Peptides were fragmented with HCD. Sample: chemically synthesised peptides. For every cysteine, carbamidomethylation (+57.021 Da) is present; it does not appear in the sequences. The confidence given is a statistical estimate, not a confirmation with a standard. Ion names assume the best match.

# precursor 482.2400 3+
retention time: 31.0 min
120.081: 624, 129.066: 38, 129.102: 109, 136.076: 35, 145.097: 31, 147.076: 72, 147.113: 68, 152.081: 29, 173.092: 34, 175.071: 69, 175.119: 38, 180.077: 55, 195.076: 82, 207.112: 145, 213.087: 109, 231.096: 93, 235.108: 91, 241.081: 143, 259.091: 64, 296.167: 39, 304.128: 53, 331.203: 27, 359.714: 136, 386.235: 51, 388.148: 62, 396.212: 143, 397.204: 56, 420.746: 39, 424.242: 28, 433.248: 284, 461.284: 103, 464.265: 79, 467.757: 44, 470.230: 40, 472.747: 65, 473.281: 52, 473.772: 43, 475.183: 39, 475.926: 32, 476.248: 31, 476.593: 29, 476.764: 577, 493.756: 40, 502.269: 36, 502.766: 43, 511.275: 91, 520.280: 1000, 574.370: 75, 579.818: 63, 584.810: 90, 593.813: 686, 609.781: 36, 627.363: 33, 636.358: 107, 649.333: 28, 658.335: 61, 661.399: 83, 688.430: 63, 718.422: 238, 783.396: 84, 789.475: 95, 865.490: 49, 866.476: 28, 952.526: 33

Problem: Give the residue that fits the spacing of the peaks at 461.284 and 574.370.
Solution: That is a gap of 113.086, so it matches leucine or isoleucine (L/I) (residue mass 113.084).

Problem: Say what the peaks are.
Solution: 120.081 (Imm-F), 129.102 (y1-H2O), 147.076 (internal SS-CO), 147.113 (y1), 175.071 (internal SS), 207.112 (internal FS-CO), 231.096 (a2), 235.108 (internal FS), 241.081 (b2-H2O), 259.091 (b2), 331.203 (y6^2+), 359.714 (y7^2+), 388.148 (b3-H2O), 396.212 (y11^3+), 424.242 (y8-H2O^2+), 433.248 (y8^2+), 461.284 (y4), 467.757 (y9-H2O^2+), 475.183 (b4-H2O), 476.764 (y9^2+), 511.275 (y10-H2O^2+), 520.280 (y10^2+), 574.370 (y5), 584.810 (y11-H2O^2+), 593.813 (y11^2+), 649.333 (y12-H2O^2+), 658.335 (y12^2+), 661.399 (y6), 718.422 (y7), 865.490 (y8), 952.526 (y9)

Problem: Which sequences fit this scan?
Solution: EEFSSFGSISRAK
Conf.: 0.99